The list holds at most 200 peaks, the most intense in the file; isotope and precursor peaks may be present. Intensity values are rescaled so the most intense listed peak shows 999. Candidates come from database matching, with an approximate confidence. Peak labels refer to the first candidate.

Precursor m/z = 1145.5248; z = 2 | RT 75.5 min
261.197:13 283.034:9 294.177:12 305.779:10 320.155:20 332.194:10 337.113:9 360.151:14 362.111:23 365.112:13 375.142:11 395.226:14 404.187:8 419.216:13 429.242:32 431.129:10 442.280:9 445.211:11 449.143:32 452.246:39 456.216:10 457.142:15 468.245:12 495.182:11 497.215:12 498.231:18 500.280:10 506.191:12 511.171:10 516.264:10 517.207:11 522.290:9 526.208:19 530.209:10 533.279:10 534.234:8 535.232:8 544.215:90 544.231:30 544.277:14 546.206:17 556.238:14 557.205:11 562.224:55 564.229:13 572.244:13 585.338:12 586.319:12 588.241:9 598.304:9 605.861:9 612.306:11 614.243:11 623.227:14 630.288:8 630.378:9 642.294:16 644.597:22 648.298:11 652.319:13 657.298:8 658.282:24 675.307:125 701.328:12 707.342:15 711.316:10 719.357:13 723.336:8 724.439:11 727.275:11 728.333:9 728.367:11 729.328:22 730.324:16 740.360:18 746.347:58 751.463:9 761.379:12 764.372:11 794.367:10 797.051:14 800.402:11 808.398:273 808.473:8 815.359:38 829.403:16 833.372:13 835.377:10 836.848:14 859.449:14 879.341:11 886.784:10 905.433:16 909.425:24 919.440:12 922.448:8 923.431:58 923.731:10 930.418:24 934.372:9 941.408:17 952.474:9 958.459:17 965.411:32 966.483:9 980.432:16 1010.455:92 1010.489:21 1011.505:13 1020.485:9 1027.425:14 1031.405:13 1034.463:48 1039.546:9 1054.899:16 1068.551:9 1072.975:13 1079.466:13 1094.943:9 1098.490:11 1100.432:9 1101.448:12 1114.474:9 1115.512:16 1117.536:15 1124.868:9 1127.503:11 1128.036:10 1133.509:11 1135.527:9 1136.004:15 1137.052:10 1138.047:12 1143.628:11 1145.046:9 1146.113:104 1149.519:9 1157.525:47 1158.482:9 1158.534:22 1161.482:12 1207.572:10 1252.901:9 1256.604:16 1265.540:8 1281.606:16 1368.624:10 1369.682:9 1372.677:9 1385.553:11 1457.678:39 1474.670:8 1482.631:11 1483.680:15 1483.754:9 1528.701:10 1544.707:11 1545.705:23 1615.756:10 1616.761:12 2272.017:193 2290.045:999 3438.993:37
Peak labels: 294.177: y2 | 395.226: y3 | 452.246: y4 | 808.398: y7 | 923.431: y8 | 1010.455: y9 | 1157.525: y10 | 1256.604: y11 | 1457.678: y13 | 729.328: y13^2 | 1544.707: y14 | 1615.756: y15 | 362.111: b3 | 449.143: b4 | 562.224: b5 | 675.307: b6 | 746.347: b7 | 833.372: b8 | 1034.463: b10 | 1133.509: b11 | 1482.631: b14 | 905.433: y8-18 | 431.129: b4-18 | 544.215: b5-18 | 657.298: b6-18 | 658.282: b6-17 | 728.333: b7-18 | 815.359: b8-18 | 1115.512: b11-18 | 534.234: a5 | 2290.045: prec | 360.151: int ASNS | 1158.534: y10 iso1 | 1616.761: y15 iso1
Matches:
* NSC(cam)SILASNSVFSDPC(cam)VGTFK | 99%
PTMs: carbamidomethylation on C3 and carbamidomethylation on C16
Molecular formula: C97H152N26O34S2
Monoisotopic mass: 2289.0406 Da
Precursor error: -2.4 ppm
Intensity explained: 55%
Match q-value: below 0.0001
Neutral mass: 2289.035 Da
Order not shown by the fragments: N1-C3, N9-S10, P15-V17, F20-K21

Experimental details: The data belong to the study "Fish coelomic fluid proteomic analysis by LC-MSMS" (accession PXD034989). Proteolysis: trypsin. MS/MS acquired on timsTOF Pro.